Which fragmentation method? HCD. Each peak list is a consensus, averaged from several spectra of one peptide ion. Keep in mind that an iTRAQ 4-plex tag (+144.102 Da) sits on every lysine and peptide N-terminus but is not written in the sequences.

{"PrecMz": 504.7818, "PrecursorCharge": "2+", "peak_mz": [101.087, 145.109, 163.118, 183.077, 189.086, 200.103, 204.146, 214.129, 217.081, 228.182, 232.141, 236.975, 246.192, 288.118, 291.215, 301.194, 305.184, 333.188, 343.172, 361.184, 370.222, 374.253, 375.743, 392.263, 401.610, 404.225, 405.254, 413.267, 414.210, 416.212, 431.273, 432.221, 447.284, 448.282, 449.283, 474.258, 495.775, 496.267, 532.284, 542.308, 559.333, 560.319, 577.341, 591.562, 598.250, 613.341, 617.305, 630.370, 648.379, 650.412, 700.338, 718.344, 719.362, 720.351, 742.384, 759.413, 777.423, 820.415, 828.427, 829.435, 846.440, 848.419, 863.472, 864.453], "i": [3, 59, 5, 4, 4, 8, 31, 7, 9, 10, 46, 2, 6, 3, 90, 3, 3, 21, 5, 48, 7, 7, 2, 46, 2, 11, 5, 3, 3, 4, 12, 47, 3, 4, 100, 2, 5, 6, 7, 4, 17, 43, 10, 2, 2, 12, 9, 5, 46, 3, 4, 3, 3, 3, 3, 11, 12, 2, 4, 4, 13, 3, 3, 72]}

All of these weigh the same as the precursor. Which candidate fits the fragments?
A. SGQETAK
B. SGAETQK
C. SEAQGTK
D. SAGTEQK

C: SEAQGTK. Ion matches (b and y): 4 for A, 4 for B, 11 for C and 4 for D.

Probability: 0.99
Annotated peaks: [(291.215, "y1"), (392.263, "y2"), (449.283, "y3"), (577.341, "y4"), (648.379, "y5"), (777.423, "y6"), (232.141, "b1"), (361.184, "b2"), (432.221, "b3"), (617.305, "b5"), (718.344, "b6"), (374.253, "y2-18"), (431.273, "y3-18"), (559.333, "y4-18"), (560.319, "y4-17"), (630.370, "y5-18"), (759.413, "y6-18"), (343.172, "b2-18"), (414.210, "b3-18"), (700.338, "b6-18"), (204.146, "a1"), (333.188, "a2"), (404.225, "a3"), (495.775, "p-18^2"), (496.267, "p-17^2"), (200.103, "int. AQ"), (145.109, "intact tag")]